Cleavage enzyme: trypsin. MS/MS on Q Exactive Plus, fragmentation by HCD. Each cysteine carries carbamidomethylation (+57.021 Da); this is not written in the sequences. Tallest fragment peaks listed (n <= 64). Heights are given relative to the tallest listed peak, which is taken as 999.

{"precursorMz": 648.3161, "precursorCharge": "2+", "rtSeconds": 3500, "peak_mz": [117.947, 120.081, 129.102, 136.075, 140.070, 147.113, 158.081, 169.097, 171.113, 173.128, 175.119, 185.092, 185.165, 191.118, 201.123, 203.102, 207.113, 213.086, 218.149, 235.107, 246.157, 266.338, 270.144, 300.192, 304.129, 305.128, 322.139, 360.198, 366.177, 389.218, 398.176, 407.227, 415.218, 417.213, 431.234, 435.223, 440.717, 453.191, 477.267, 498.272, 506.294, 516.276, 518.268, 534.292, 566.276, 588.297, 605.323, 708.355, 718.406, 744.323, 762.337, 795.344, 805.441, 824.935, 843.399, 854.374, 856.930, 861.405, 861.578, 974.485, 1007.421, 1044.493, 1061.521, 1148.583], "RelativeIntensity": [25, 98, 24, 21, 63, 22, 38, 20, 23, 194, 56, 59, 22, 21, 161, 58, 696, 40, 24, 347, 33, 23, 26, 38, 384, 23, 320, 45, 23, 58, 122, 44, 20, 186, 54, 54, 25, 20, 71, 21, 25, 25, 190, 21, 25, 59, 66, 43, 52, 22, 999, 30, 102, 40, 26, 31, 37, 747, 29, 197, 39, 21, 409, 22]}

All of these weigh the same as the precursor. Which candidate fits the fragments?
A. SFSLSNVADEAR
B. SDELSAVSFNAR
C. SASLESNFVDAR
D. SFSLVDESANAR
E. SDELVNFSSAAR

D.

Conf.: very strong, 99%
Fragment ions:
- 120.081: imm(F)
- 173.128: internal SL-CO
- 175.119: y1
- 201.123: internal SL
- 207.113: a2
- 235.107: b2
- 246.157: y2
- 300.192: internal SLV
- 304.129: b3-H2O
- 322.139: b3
- 360.198: y3
- 407.227: a4
- 415.218: internal SLVD
- 417.213: b4-H2O
- 431.234: y4
- 435.223: b4
- 506.294: a5
- 516.276: b5-H2O
- 518.268: y5
- 534.292: b5
- 744.323: y7-H2O
- 762.337: y7
- 843.399: y8-H2O
- 861.405: y8
- 974.485: y9
- 1044.493: y10-NH3
- 1061.521: y10